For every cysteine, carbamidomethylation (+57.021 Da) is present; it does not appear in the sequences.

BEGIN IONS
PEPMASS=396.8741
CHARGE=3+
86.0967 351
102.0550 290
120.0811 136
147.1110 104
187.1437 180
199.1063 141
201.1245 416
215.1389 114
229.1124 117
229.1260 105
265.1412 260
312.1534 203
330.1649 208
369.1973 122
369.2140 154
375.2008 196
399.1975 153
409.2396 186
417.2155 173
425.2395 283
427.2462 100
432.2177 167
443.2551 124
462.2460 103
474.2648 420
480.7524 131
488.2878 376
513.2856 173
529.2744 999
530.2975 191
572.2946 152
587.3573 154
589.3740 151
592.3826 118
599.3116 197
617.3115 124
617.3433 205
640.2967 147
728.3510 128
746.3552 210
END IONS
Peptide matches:
* DLTLEENQVK	almost certain
Mods: none; Molecular formula: C50H85N13O20; Calculated mass: 1187.6034 Da; Precursor mass error: -2.4 ppm; Backbone bonds with an ion: 6 of 9; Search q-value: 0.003; Species: Homo sapiens; Observed mass: 1187.600 Da; Order taken from the database: D1-L2, N7-V9
Assignments: 147.1110 [y1]; 488.2878 [y4]; 746.3552 [y6]; 480.7524 [y8++]; 330.1649 [b3]; 443.2551 [b4]; 572.2946 [b5]; 599.3116 [y5-H2O]; 728.3510 [y6-H2O]; 312.1534 [b3-H2O]; 425.2395 [b4-H2O]; 201.1245 [a2]; 86.0967 [immonium L/I]; 102.0550 [immonium E]

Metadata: Sampled organism(s): Homo sapiens. Digested with trypsin. Note that the instrument was TripleTOF 5600.